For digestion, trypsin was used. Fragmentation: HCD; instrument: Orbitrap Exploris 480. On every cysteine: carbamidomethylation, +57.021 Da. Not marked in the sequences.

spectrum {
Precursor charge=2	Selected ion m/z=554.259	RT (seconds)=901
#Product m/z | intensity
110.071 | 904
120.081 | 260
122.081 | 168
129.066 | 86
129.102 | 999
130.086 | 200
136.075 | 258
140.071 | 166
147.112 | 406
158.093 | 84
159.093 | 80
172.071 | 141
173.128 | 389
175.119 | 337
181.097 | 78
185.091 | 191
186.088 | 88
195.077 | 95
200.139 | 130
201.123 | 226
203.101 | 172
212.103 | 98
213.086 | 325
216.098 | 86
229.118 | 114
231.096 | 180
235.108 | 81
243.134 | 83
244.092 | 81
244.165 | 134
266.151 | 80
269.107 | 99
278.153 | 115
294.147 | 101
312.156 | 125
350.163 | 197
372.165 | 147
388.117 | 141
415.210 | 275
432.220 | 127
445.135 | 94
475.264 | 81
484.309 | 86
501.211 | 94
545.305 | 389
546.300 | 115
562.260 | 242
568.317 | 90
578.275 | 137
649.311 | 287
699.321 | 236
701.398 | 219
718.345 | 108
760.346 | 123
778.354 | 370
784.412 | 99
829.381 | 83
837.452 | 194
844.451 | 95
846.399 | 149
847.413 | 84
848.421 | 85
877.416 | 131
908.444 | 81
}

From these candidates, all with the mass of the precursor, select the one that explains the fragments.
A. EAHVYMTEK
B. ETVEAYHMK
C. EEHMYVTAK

Answer: B
Matched fragment ions of the b and y series: 1 for A, 8 for B and 1 for C.

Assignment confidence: 0.99
Peak assignments: 110.071 (imm H); 129.102 (y(1)-H2O); 130.086 (y(1)-NH3); 136.075 (imm Y); 147.112 (y(1)); 203.101 (a(2)); 213.086 (b(2)-H2O); 231.096 (b(2)); 278.153 (y(2)); 312.156 (b(3)-H2O); 372.165 (internal-AYH); 415.210 (y(3)); 501.211 (internal-EAYH); 578.275 (y(4)); 649.311 (y(5)); 760.346 (y(6)-H2O); 778.354 (y(6)); 877.416 (y(7))